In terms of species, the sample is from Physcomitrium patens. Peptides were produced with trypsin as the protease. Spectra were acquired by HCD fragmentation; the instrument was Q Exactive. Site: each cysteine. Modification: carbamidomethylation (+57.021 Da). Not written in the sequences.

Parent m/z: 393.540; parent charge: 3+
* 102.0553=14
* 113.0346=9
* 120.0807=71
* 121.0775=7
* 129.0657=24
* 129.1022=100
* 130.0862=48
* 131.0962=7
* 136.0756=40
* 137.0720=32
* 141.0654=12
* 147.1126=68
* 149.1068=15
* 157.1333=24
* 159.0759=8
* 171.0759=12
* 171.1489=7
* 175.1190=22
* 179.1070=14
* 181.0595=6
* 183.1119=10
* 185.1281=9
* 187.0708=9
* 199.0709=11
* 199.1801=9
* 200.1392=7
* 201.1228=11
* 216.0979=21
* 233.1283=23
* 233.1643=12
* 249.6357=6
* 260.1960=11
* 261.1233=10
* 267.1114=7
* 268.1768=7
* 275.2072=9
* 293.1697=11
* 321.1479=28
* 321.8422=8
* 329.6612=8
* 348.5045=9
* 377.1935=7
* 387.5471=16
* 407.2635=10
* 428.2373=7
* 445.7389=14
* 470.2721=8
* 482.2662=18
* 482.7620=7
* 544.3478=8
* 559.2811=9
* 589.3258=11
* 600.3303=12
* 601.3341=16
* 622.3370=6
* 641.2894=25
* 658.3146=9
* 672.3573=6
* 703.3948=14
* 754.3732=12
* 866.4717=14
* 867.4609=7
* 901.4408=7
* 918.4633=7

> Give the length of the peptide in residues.
10 residues in total.

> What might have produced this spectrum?
TNPYADELKK - 0.99

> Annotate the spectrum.
E immonium at 102.0553 | y1-H2O at 129.1022 | y1-NH3 at 130.0862 | Y immonium at 136.0756 | y1 at 147.1126 | b2-NH3 at 199.0709 | b2 at 216.0979 | y2 at 275.2072 | y8(3+) at 321.8422 | y8(2+) at 482.2662 | y6 at 703.3948 | y7 at 866.4717